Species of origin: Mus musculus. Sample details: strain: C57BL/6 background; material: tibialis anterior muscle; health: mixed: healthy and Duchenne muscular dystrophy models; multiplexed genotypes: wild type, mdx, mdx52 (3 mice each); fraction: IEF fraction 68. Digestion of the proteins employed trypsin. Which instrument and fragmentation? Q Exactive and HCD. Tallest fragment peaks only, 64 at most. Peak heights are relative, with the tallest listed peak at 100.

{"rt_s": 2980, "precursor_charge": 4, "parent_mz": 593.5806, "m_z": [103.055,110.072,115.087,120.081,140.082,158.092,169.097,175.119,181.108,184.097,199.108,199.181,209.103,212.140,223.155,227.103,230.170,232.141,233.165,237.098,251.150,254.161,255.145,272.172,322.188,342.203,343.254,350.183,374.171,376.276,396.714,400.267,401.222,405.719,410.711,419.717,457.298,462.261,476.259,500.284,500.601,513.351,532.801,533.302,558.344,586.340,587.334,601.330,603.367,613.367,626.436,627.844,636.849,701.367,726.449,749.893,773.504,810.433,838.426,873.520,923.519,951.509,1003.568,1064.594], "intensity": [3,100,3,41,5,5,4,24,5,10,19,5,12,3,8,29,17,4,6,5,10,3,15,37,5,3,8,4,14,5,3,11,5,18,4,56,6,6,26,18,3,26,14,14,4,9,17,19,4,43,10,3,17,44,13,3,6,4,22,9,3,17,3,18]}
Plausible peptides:
* (tmt)-LNEDHLLHAPEFIIK(succ)PR (probable, 90%)
Modified residues: a TMT 6/10/11-plex tag on the N-terminus and succinylation on K15 | Monoisotopic mass: 2370.2899 Da | Precursor mass error: +1.4 ppm | Backbone bonds with an ion: 15 of 16 | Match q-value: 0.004 | Source protein: Myomesin-1 (Myom1, Q62234) | Position in protein: 249-265 | Measured neutral mass: 2370.293 Da | Stretches of unproven order: P10-E11
Peak annotations: 175.119 y_1; 272.172 y_2; 500.284 y_3; 613.367 y_4; 726.449 y_5; 873.520 y_6; 343.254 b_1; 457.298 b_2; 586.340 b_3; 701.367 b_4; 838.426 b_5; 419.717 b_5^2; 951.509 b_6; 476.259 b_6^2; 1064.594 b_7; 532.801 b_7^2; 601.330 b_8^2; 401.222 b_8^3; 636.849 b_9^2; 749.893 b_11^2; 158.092 y_1-NH3; 254.161 y_2-H2O; 255.145 y_2-NH3; 410.711 b_5-H2O^2; 627.844 b_9-H2O^2; 558.344 a_3; 810.433 a_5; 923.519 a_6; 169.097 internal AP; 181.108 internal HA-CO; 199.108 internal PE-CO; 209.103 internal HA; 223.155 internal HL-CO; 227.103 internal PE; 251.150 internal HL; 322.188 internal LHA; 342.203 internal IK(succ); 374.171 internal PEF; 110.072 H immonium; 120.081 F immonium; 230.170 tag ion; 533.302 b_7^2 isotope